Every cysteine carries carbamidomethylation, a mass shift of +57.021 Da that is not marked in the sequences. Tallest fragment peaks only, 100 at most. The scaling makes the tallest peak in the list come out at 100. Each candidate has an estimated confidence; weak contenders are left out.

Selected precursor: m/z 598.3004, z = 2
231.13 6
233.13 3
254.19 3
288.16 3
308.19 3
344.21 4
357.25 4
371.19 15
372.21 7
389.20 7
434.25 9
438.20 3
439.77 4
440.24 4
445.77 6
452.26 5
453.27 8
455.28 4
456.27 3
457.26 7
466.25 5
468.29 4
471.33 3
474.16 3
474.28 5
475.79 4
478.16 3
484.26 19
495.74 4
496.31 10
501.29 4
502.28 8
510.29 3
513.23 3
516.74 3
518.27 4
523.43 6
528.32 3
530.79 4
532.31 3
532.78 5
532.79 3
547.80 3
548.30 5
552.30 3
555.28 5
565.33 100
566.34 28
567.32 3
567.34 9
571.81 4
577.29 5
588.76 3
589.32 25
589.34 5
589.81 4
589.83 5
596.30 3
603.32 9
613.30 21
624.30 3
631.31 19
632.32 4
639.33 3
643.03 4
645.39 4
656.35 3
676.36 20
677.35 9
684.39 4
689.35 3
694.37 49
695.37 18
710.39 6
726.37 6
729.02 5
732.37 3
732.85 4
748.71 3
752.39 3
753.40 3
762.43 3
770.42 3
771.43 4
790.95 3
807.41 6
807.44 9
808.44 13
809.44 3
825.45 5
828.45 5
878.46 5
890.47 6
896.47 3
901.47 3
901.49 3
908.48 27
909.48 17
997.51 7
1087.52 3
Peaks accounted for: 288.16: b(3) | 371.19: b(4)-18 | 389.20: b(4) | 468.29: y(5) | 474.28: a(5) | 484.26: b(5)-18 | 502.28: b(5) | 565.33: y(6) | 566.34: y(6) 13C | 589.32: p-18^2 | 603.32: a(6) | 613.30: b(6)-18 | 631.31: b(6) | 632.32: b(6) 13C | 676.36: y(7)-18 | 677.35: y(7)-18 13C | 694.37: y(7) | 695.37: y(7) 13C | 710.39: b(7)-18 | 807.44: y(8) | 890.47: y(9)-18 | 908.48: y(9)
Ranking:
1. TGETLEPAGAHL	0.99
Mods: none
Molecular formula: C51H82N14O19
Theoretical neutral mass: 1194.5881 Da
Precursor mass error: -1.5 ppm
Explained intensity: 54%
Backbone bonds with an ion: 5 of 11
Protein: A-kinase anchor protein 12 (AKAP12, Q02952)
Neutral mass: 1194.586 Da
Stretches of unproven order: T1-E3, A8-L12

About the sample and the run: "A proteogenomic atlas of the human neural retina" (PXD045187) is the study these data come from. Sampled organism(s): Homo sapiens. Retina homogenised, reduced/alkylated, in-solution digestion with trypsin, chymotrypsin or LysC+AspN; Evosep One C18 (30 samples/day), timsTOF Pro 2, positive mode dda-PASEF. Sample details: material: neural retina; clinical group: healthy (no visual impairment). Proteins were subjected to digestion with chymotrypsin. Analysis was carried out on timsTOF Pro 2. MS2 resolution: low (0.5 m/z tolerance).